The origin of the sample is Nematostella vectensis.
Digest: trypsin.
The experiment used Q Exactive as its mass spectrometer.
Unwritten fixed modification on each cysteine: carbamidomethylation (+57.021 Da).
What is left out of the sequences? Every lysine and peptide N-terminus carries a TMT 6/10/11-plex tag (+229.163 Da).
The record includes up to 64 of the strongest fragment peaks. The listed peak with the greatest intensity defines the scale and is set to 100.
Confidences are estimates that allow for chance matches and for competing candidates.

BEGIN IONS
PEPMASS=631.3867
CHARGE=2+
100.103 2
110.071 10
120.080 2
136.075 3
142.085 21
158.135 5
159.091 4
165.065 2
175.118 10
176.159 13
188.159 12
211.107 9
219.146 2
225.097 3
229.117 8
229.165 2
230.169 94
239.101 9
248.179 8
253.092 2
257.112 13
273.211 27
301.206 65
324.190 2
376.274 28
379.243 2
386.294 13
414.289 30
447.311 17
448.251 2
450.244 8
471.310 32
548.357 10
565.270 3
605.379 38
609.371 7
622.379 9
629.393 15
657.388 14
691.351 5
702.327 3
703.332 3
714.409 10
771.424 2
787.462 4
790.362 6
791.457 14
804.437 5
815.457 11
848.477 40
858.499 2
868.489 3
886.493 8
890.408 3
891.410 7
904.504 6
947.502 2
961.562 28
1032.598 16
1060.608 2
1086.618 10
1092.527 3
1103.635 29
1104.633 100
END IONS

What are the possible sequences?
ALGWGTAK
Conf.: very strong, 99%

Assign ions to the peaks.
230.169 (whole tag), 301.206 (b1), 848.477 (y6), 605.379 (y4), 471.310 (b3), 414.289 (b2), 376.274 (y1), 961.562 (y7), 273.211 (a1), 447.311 (y2), 629.393 (a4), 657.388 (b4), 791.457 (y5), 386.294 (a2), 815.457 (b6), 714.409 (b5), 548.357 (y3), 622.379 (parent-H2O++), 886.493 (b7), 159.091 (imm(W)), 787.462 (a6), 868.489 (b7-H2O), 858.499 (a7)

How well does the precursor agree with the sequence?
Error -0.6 ppm vs. calculated m/z 631.3871.

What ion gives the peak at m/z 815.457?
That peak, m/z 815.457, is b6: the first 6 residues (ALGWGT), charge 1+.

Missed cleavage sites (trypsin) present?
No.